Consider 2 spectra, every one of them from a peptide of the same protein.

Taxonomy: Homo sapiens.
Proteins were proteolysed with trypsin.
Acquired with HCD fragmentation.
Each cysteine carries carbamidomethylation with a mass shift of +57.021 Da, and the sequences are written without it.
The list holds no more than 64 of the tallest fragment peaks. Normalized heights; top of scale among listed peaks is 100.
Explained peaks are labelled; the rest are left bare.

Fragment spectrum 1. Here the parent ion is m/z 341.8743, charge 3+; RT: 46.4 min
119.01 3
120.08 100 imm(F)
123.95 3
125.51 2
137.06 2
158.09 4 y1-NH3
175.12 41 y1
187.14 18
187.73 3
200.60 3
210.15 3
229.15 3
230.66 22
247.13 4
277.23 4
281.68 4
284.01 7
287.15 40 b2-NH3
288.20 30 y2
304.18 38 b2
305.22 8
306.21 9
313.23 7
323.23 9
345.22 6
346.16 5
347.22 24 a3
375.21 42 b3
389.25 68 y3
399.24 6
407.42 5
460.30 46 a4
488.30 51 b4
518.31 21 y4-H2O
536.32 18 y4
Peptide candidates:
1. FRALFTLR [99%]

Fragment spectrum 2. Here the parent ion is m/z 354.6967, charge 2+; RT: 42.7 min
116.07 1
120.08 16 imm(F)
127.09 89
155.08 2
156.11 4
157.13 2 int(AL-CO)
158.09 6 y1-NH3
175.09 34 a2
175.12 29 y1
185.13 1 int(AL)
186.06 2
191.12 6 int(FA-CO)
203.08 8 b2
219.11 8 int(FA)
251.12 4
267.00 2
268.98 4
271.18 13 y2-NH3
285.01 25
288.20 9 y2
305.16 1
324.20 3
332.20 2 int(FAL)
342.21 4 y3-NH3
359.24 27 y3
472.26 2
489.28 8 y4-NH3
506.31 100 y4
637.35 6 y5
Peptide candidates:
1. AMFALR [99%]

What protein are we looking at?
Deoxyhypusine hydroxylase (DOHH, Q9BU89).

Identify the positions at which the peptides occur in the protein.
FRALFTLR (25-32), AMFALR (178-183).

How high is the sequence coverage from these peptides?
The covered part amounts to 14 of 302 residues (5%).